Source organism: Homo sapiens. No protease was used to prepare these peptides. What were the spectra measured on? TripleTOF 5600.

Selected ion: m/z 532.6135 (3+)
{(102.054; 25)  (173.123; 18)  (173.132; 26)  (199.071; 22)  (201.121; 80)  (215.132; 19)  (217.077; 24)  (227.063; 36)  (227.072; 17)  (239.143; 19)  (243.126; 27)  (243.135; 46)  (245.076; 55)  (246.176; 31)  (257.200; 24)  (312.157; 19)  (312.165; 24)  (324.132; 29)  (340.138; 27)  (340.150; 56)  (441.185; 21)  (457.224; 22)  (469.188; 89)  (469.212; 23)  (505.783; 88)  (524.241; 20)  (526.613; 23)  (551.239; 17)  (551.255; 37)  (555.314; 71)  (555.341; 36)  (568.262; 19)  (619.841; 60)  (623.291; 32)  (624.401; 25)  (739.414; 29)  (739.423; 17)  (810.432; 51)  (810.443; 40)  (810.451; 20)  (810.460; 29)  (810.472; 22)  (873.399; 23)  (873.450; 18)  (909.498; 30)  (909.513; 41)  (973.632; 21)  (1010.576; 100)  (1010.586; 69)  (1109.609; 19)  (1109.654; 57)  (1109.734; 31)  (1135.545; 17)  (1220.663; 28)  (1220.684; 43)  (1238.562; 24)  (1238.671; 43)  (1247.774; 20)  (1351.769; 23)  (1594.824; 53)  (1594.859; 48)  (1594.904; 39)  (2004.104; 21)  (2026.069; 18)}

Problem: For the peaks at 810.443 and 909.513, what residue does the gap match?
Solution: The residue matching the gap of 99.070 is valine (V), residue mass 99.068.

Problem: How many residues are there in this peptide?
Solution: 14 residues long.

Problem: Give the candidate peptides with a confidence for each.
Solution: EDLEVTVADHIQKV, probability 99%

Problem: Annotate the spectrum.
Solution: 1010.576 y9 | 469.188 b4-H2O | 505.783 y9 2+ | 201.121 internal VT | 555.314 y10 2+ | 619.841 y11 2+ | 340.150 b3-H2O | 245.076 b2 | 243.135 internal LE | 1238.671 y11 | 909.513 y8 | 810.443 y7 | 227.063 b2-H2O | 246.176 y2 | 324.132 internal ADH | 739.414 y6 | 1220.663 y11-H2O | 173.132 internal VT-CO | 624.401 y5 | 102.054 a1 | 217.077 a2 | 1351.769 y12 | 526.613 precursor-H2O 3+ | 457.224 internal DLEV | 1109.609 y10 | 568.262 b5-H2O